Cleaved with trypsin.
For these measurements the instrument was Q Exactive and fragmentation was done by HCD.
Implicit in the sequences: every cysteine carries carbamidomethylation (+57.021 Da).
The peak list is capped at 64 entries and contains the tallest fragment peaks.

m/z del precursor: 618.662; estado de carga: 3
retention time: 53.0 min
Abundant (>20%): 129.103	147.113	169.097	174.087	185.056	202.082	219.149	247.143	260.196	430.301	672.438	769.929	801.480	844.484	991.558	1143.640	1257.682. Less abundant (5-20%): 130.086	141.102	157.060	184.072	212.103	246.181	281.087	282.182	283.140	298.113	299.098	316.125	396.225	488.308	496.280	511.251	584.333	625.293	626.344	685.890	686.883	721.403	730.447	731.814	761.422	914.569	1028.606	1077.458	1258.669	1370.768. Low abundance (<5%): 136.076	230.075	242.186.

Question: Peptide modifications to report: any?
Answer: Reportable modification: yes; a diglycine remnant of ubiquitin on K12.

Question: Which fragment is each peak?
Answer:
m/z 769.929: y13++
m/z 202.082: b2
m/z 801.480: y6
m/z 174.087: a2
m/z 430.301: y4
m/z 169.097: internal PA
m/z 1257.682: y10
m/z 129.103: y1-H2O
m/z 147.113: y1
m/z 1143.640: y9
m/z 260.196: y2
m/z 672.438: y5
m/z 185.056: b2-NH3
m/z 316.125: b3
m/z 212.103: internal NP
m/z 1028.606: y8
m/z 914.569: y7
m/z 282.182: internal PAL
m/z 184.072: b2-H2O
m/z 761.422: y13-NH3++
m/z 141.102: internal PA-CO
m/z 130.086: y1-NH3
m/z 1370.768: y11
m/z 299.098: b3-NH3
m/z 283.140: internal NPA
m/z 721.403: y12++
m/z 396.225: internal NPAL
m/z 511.251: internal PALND
m/z 625.293: internal PALNDN
m/z 685.890: y11++
m/z 298.113: b3-H2O
m/z 230.075: internal ND
m/z 242.186: y2-H2O

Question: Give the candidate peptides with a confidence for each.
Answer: NSNPALNDNLEK(+114.04)GLLK
Estimated confidence: secure, 99%

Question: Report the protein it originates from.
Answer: Chloride intracellular channel protein 1 (Clic1, Q9Z1Q5), residues 120 to 135.

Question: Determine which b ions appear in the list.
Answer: b2 and b3.

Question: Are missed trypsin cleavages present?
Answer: No site was missed.

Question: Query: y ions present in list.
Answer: y1, y2, y4, y5, y6, y7, y8, y9, y10, y11, y12 and y13.